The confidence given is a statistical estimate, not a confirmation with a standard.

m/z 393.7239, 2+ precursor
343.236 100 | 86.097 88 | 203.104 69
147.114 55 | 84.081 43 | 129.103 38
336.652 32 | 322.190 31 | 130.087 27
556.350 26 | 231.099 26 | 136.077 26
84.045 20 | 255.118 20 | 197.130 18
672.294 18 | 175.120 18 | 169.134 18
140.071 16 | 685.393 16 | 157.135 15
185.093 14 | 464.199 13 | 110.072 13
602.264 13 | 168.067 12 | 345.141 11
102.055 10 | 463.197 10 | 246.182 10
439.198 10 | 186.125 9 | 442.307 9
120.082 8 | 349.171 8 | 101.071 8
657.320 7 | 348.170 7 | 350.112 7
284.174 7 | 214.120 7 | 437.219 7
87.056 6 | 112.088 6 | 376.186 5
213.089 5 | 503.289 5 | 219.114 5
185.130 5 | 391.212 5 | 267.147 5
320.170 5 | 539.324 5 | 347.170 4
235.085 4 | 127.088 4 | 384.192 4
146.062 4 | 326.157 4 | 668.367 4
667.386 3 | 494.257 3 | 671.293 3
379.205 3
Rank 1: TENVPVK
Probability: 0.99
PTMs: none; Precursor mass error: +6.3 ppm; Share of listed intensity explained: 48%; Bonds covered: 6 of 6; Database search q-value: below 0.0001; Neutral mass: 785.433 Da; Order taken from the database: none
Interpreted peaks:
ion	m/z
imm E-H2O	84.05
imm K-NH3	84.08
imm N	87.06
imm E	102.06
y(1)-H2O	129.10
y(1)-NH3	130.09
y(1)	147.11
a(2)	203.10
b(2)-H2O	213.09
b(2)	231.10
y(2)	246.18
y(3)	343.24
b(3)	345.14
y(4)	442.31
y(5)-NH3	539.32
y(5)	556.35
y(6)-H2O	667.39
y(6)-NH3	668.37
y(6)	685.39

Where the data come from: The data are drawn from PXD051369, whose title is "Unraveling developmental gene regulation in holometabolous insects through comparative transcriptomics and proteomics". In terms of species, the sample is from Bombyx mori. Sample details: material: whole animal; time: egg, freshly laid (white); stage: egg. enzyme=trypsin. The peptide ions were fragmented by HCD; the mass spectrometer was Orbitrap Exploris 480.